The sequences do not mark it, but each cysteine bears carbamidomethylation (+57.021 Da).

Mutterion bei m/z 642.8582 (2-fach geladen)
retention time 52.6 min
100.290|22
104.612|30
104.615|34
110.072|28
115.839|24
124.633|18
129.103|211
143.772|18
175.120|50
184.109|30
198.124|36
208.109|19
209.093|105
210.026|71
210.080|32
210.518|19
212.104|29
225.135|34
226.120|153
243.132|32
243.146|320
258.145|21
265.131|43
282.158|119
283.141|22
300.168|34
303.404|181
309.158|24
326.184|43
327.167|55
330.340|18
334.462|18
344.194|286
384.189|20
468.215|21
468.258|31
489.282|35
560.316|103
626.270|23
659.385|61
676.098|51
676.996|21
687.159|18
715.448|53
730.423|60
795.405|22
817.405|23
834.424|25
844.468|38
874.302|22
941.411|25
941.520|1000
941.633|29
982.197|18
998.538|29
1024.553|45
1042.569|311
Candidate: NKTPNAVAGAVSR
How sure: 99%
Mods: none; Calculated mass: 1283.6946 Da; Share of listed intensity explained: 64%; Neutral mass: 1283.702 Da; Residues whose order the peaks leave open: N1-K2, G9-S12
Annotation: 175.120 = y1, 184.109 = internal-PN-28, 212.104 = internal-PN, 225.135 = b2-18, 226.120 = b2-17, 243.146 = b2, 258.145 = internal-AVS, 283.141 = internal-PNA, 326.184 = b3-18, 327.167 = b3-17, 344.194 = b3, 384.189 = internal-TPNA, 489.282 = y5, 560.316 = y6, 659.385 = y7, 730.423 = y8, 844.468 = y9, 941.520 = y10, 1024.553 = y11-18, 1042.569 = y11

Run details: The sample derives from Drosophila melanogaster. Protease for the digest: trypsin. Precursor fragmentation: HCD.